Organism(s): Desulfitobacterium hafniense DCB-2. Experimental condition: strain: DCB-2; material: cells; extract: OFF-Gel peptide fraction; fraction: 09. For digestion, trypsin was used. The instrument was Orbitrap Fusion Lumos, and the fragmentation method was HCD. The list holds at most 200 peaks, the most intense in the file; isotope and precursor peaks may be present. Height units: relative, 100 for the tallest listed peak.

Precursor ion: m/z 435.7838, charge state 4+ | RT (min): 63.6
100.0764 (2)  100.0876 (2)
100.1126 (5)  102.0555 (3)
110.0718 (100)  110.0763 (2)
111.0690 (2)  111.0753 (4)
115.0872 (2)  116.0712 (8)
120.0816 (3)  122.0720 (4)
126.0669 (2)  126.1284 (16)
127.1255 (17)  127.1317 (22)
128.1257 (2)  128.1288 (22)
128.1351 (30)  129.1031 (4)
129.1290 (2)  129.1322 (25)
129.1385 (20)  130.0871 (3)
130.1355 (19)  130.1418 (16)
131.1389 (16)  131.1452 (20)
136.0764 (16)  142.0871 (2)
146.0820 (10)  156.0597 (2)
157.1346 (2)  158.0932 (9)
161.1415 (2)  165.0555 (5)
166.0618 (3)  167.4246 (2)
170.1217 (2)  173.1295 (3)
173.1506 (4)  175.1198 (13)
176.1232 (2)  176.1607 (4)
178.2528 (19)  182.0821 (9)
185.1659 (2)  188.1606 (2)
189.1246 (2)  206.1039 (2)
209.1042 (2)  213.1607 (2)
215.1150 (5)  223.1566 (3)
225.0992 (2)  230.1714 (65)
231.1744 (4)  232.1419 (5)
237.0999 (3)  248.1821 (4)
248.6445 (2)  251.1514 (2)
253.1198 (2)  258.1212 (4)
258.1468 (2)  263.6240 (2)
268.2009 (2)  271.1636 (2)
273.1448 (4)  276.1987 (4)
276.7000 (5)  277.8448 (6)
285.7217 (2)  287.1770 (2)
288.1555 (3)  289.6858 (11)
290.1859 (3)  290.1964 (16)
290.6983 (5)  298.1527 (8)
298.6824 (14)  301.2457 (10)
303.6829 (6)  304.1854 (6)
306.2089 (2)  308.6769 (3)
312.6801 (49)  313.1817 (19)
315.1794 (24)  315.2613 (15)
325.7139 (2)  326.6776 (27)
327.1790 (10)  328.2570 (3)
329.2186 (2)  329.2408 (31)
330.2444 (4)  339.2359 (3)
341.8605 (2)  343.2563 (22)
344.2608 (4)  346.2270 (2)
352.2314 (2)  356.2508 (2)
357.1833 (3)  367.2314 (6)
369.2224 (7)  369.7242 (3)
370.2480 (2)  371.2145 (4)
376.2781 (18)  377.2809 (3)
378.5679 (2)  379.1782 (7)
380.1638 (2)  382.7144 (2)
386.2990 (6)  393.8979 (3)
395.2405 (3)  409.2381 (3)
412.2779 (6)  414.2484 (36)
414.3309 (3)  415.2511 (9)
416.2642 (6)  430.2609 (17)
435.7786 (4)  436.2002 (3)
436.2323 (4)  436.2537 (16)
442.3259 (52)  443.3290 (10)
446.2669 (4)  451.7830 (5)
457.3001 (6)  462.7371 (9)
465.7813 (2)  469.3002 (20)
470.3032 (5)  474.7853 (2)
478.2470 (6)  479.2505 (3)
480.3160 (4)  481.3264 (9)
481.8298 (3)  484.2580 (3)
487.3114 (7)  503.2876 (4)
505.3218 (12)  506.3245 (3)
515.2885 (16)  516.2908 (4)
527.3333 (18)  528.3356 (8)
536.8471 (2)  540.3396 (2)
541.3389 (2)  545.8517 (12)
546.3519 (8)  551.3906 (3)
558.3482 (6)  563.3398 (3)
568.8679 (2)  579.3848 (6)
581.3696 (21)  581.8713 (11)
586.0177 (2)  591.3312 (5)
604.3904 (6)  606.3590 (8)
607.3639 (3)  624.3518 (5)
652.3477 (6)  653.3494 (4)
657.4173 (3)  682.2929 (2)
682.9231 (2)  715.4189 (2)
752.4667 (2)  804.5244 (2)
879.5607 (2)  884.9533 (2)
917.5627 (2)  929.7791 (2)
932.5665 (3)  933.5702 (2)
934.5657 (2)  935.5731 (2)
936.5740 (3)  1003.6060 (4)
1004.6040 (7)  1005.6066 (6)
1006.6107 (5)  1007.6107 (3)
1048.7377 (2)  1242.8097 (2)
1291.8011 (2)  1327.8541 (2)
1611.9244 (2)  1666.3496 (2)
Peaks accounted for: 376.2781 y1 +K[TMT6plex] | 505.3218 y2 +E | 604.3904 y3 +V | 481.3264 y4 2+ +K[TMT6plex] | 545.8517 y5 2+ +E | 581.3696 y6 2+ +A | 329.2408 b1 +[TMT6plex]-V | 442.3259 b2 +L | 579.3848 b3 +H | 290.1964 b3 2+ | 325.7139 b4 2+ +A | 568.8679 b6 2+ +EK[TMT6plex] | 682.9231 b8 2+ +VE | 487.3114 y2-H2O | 536.8471 y5-H2O 2+ | 301.2457 a1 | 414.3309 a2 | 551.3906 a3 | 540.3396 AEK[TMT6plex]-H2O internal | 558.3482 AEK[TMT6plex] internal | 657.4173 AEK[TMT6plex]V internal | 715.4189 EK[TMT6plex]VE internal | 102.0555 imm(E) | 110.0718 imm(H) | 230.1714 intact tag | 126.1284 reporter ion | 127.1255 reporter ion | 127.1317 reporter ion | 128.1257 reporter ion | 128.1288 reporter ion | 128.1351 reporter ion | 129.1290 reporter ion | 129.1322 reporter ion | 129.1385 reporter ion | 130.1355 reporter ion | 130.1418 reporter ion | 131.1389 reporter ion | 131.1452 reporter ion | 111.0753 imm(H) isotope | 231.1744 intact tag isotope | 290.6983 b3 2+ isotope | 330.2444 b1 isotope | 377.2809 y1 isotope | 443.3290 b2 isotope | 481.8298 y4 2+ isotope | 506.3245 y2 isotope | 546.3519 y5 2+ isotope | 581.8713 y6 2+ isotope
Sequences that fit:
1. [TMT6plex]-VLHAEK[TMT6plex]VEK[TMT6plex] (99%)
Chemical formula: C71[13C]12H141N16[15N]3O20 | Calculated mass: 1739.0914 Da | Mass error: +8.4 ppm | Matched intensity: 44% | Backbone bonds with an ion: 8 of 8 | Precursor neutral mass: 1739.106 Da | Order not fixed by the main ion series: none